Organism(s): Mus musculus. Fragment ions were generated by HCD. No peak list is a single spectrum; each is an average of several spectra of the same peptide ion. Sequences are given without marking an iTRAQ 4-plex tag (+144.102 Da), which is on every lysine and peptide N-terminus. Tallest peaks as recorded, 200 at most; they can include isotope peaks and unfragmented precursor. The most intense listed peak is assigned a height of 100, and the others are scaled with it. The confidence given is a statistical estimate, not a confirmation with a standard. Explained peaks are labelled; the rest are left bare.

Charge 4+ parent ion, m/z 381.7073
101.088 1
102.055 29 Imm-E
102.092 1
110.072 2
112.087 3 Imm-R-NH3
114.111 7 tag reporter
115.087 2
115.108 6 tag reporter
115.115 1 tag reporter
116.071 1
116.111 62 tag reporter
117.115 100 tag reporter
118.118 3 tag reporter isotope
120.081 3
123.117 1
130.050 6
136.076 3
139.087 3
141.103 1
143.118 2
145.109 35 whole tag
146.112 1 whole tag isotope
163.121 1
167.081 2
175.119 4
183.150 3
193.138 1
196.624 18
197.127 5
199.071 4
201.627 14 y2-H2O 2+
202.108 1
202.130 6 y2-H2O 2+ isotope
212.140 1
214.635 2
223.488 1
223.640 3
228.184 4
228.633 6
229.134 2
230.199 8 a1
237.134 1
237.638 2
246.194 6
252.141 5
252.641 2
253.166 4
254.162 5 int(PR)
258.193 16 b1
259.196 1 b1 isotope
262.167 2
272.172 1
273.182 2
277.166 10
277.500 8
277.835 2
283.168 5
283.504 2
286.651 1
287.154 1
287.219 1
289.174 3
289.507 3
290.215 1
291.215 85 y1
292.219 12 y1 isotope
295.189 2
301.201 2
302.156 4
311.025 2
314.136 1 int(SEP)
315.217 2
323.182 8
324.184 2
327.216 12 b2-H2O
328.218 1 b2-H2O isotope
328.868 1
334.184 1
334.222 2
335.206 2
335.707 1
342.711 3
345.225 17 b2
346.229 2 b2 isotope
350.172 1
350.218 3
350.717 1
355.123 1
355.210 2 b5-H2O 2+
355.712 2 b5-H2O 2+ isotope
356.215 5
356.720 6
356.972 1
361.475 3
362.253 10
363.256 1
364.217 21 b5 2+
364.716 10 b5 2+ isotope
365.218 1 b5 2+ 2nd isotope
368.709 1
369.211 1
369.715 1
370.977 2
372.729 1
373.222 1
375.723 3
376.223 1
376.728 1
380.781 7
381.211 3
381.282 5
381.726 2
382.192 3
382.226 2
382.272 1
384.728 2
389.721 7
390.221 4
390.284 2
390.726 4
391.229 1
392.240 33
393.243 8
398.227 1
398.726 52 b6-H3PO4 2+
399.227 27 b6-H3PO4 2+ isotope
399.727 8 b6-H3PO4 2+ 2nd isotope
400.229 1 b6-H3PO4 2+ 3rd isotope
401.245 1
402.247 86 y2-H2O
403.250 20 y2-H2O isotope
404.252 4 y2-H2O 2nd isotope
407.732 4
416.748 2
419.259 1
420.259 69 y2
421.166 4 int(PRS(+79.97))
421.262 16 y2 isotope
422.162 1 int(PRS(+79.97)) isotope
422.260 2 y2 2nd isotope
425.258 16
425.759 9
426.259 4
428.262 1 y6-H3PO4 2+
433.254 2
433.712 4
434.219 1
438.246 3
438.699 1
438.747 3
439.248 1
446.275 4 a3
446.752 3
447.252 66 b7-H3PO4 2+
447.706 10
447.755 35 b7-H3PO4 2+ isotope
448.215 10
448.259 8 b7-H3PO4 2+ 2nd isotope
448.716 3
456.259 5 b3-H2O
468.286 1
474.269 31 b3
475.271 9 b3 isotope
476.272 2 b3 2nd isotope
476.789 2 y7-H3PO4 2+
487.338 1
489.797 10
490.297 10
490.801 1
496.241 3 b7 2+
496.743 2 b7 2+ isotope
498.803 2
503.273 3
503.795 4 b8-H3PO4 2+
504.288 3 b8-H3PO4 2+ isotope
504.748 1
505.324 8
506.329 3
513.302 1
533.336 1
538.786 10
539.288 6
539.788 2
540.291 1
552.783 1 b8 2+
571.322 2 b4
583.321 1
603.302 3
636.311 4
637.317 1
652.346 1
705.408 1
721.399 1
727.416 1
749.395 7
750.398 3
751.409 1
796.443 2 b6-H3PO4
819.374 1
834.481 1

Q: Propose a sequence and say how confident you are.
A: LSEPRS(+79.97)PLEK [99%]

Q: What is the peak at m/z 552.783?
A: m/z 552.783 is due to b8 2+, that is, the first 8 residues (LSEPRSPL), charge 2+.